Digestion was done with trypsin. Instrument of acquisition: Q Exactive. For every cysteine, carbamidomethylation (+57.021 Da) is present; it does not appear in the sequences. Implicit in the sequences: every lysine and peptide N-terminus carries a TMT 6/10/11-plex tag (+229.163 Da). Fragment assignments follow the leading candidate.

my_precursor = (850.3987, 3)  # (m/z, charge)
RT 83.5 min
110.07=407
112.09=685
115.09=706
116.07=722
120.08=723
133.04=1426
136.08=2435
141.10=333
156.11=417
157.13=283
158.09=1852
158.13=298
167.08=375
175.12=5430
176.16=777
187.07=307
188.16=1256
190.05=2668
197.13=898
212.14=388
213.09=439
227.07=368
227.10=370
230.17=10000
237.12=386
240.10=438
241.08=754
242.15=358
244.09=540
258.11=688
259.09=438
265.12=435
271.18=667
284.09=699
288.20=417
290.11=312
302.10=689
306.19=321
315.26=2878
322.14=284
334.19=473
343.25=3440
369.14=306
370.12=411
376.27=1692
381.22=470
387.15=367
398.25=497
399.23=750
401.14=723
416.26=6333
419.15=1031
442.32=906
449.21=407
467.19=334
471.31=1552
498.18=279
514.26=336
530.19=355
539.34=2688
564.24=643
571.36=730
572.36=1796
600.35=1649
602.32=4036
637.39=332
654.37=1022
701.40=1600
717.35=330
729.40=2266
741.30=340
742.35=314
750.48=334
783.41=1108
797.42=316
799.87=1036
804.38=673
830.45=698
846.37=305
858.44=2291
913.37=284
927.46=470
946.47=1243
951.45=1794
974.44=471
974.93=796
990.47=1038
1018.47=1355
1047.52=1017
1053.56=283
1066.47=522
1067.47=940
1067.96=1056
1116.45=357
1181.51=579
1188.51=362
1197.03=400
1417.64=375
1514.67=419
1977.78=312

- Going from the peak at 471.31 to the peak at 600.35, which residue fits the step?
  The observed gap, 129.04, agrees with the residue mass of glutamate (E), 129.04.

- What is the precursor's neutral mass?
  The value is 2548.174 Da, the product of (m/z − 1.00728) and 3.

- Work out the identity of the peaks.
  175.12 (y(1)) | 288.20 (y(2)) | 416.26 (y(3)) | 602.32 (y(5)) | 717.35 (y(6)) | 804.38 (y(7)) | 951.45 (y(8)) | 1066.47 (y(9)) | 1181.51 (y(10)) | 846.37 (y(14)++) | 343.25 (b(1)) | 471.31 (b(2)) | 600.35 (b(3)) | 729.40 (b(4)) | 858.44 (b(5)) | 1018.47 (b(6)) | 742.35 (b(10)++) | 799.87 (b(11)++) | 974.44 (b(14)++) | 158.09 (y(1)-NH3) | 271.18 (y(2)-NH3) | 398.25 (y(3)-H2O) | 399.23 (y(3)-NH3) | 514.26 (y(4)-NH3) | 1417.64 (y(12)-NH3) | 1514.67 (y(13)-NH3) | 315.26 (a(1)) | 572.36 (a(3)) | 701.40 (a(4)) | 830.45 (a(5)) | 990.47 (a(6)) | 187.07 (internal DA) | 240.10 (internal QE-H2O) | 241.08 (internal EE-H2O) | 242.15 (internal QL) | 244.09 (internal DQ) | 258.11 (internal QE) | 259.09 (internal EE) | 302.10 (internal DAD) | 369.14 (internal QEE-H2O) | 387.15 (internal QEE) | 112.09 (R-NH3 immonium) | 120.08 (F immonium) | 133.04 (C(cam) immonium) | 230.17 (tag ion) | 974.93 (b(14)++ iso1)

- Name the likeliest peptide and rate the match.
  - IQEEECPPRDDFSDADQLR	99%